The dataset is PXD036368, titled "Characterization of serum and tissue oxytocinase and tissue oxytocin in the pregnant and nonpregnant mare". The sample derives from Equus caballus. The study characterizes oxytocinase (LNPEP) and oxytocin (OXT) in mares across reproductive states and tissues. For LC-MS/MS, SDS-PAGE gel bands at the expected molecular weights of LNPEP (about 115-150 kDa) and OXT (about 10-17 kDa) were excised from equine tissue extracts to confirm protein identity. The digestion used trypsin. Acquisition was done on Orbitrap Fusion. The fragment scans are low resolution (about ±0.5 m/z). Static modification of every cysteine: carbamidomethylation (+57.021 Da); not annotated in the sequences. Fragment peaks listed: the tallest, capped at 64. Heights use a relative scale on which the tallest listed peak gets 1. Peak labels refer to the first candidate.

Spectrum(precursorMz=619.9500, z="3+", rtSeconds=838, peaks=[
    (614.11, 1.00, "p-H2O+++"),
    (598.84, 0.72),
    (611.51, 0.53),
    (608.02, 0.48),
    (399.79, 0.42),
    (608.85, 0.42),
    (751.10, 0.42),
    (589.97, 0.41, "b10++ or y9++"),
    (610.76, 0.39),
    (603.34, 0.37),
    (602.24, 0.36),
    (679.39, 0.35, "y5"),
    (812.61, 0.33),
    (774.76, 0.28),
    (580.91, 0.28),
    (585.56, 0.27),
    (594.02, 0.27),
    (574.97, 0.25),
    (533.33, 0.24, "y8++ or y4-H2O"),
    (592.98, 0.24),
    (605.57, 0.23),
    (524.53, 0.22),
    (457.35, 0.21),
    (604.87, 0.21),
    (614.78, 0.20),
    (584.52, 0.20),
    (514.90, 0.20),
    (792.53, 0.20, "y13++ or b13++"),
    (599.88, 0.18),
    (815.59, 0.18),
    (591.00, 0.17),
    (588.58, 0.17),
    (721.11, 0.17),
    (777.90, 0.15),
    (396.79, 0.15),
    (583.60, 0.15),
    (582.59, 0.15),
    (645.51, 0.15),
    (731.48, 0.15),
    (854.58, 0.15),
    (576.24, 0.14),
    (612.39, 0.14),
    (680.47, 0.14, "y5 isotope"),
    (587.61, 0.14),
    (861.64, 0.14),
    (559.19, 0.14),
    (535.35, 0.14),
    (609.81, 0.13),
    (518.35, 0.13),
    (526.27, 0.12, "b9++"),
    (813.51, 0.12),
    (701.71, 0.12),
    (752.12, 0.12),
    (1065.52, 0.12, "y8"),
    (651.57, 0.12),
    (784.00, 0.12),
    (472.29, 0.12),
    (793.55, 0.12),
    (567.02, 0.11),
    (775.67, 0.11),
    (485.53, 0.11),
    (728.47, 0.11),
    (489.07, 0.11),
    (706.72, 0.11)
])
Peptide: [+42.0106]-MTSM[+15.9949]GLNEEQKEFQK
Probability: 35%
Runners-up: [+42.0106]-M[+15.9949]TSMGLNEEQKEFQK (25%); other (40%)
The peaks do not settle the modification site.
Precursor neutral mass: 1856.828 Da